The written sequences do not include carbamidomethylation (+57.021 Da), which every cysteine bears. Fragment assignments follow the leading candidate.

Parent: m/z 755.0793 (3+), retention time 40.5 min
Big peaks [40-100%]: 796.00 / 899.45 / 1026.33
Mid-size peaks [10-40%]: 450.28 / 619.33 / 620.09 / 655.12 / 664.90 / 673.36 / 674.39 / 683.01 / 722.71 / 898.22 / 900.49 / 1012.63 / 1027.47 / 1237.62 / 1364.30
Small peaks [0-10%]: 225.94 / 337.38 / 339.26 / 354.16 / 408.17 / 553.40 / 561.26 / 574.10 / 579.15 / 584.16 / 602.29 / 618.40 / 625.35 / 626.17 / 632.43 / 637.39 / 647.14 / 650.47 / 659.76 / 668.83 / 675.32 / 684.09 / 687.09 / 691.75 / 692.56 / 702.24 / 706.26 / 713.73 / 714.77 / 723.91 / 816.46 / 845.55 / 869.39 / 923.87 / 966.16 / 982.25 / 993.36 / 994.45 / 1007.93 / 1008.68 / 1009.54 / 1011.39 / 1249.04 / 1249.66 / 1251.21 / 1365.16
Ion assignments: 632.43 -> y5 | 899.45 -> y8 +PAV | 1012.63 -> y9 +L | 1237.62 -> y11 +PQ | 619.33 -> y11(2+) | 796.00 -> y15(2+) | 845.55 -> y16(2+) +V | 574.10 -> b6 | 673.36 -> b7 +V | 898.22 -> b10 +GPA | 1026.33 -> b11 +Q | 683.01 -> b14(2+) +PQL | 816.46 -> b17(2+) +PAV | 994.45 -> y9-H2O | 655.12 -> b7-H2O | 722.71 -> b15-H2O(2+) or b15-NH3(2+) | 900.49 -> y8+i | 1027.47 -> b11+i
Best match: ASKEASVGPAQPQLPAVLQESR - 90%
Backbone bonds with an ion: 7 of 21
Source protein: 2-oxoglutarate dehydrogenase-like, mitochondrial (Ogdhl, E9Q7L0)
Location: 77-98
Taxon: Mus musculus
Stretches of unproven order: A1-S6, G8-A10, P12-Q13, P15-V17, L18-R22

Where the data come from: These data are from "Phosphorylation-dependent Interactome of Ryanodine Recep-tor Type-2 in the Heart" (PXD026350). Sample origin: Mus musculus. Recorded for this sample: material: heart ventricle lysate. Peptides were produced with trypsin as the protease. Note that the data were acquired on LTQ Orbitrap Discovery with CID fragmentation. Fragment m/z values are accurate only to about 0.5.